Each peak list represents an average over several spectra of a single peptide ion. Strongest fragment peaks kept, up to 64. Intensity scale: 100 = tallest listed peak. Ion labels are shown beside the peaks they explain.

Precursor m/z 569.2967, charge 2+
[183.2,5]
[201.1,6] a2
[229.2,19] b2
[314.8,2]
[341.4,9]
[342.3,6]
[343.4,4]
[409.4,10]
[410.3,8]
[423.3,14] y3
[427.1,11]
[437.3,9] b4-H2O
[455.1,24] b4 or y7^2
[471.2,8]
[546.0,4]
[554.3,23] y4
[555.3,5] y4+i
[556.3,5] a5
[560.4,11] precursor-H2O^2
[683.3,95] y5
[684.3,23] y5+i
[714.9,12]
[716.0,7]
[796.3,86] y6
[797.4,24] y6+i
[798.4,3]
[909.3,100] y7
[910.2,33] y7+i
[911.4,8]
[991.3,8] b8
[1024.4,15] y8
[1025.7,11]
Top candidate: IDILEMFEK
P(correct): 0.99
PTMs: none
Matched intensity: 82%
Bond coverage: 7 of 8
Protein match: Succinate--CoA ligase [ADP-forming] subunit alpha (sucD, P0AGE9)
Protein's organism: Escherichia coli

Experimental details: The sample was sourced from Escherichia coli. The data were collected using CID fragmentation. Fragment m/z values are accurate only to about 0.5.